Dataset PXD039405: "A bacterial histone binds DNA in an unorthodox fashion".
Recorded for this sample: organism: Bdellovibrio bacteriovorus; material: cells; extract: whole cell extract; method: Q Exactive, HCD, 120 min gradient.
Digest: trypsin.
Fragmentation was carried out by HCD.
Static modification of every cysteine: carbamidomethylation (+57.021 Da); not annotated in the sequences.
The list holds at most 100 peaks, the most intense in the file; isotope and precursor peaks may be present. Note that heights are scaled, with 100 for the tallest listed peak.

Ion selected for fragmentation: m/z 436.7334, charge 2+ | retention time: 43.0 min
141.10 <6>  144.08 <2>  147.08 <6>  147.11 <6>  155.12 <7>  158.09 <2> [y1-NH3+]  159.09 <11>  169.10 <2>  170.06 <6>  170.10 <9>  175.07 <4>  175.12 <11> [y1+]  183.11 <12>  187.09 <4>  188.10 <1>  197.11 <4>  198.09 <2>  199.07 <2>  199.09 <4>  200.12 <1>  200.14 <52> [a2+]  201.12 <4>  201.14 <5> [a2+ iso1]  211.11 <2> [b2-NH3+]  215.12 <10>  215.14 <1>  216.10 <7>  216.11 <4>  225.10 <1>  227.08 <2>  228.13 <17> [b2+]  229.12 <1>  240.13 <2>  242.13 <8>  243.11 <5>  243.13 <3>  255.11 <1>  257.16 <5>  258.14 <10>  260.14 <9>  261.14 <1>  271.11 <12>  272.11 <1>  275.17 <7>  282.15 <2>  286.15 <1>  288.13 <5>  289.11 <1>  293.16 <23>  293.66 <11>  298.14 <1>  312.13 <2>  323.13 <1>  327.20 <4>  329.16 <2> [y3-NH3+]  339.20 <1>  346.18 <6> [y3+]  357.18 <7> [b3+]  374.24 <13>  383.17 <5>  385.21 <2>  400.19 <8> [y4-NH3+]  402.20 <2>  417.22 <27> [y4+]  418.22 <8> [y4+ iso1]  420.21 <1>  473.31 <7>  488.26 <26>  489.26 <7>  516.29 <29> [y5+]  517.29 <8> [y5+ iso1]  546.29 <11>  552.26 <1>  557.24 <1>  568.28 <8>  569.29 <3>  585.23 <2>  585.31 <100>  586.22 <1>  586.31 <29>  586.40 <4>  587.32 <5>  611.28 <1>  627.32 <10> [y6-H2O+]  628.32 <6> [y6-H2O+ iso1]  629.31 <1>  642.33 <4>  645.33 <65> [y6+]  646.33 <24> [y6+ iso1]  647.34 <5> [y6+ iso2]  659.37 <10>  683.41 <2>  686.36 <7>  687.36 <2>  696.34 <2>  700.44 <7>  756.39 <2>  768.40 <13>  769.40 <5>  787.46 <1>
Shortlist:
1) NIEVAGNR (firm)
Mods: none | Molecular formula: C35H61N13O13 | Calculated monoisotopic mass: 871.4512 Da | Precursor mass error: +1.2 ppm | Explained intensity: 36% | Cleavages seen: 5 of 7 | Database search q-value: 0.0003 | Taxon: Bdellovibrio bacteriovorus | Order not fixed by the main ion series: N1-I2, G6-N7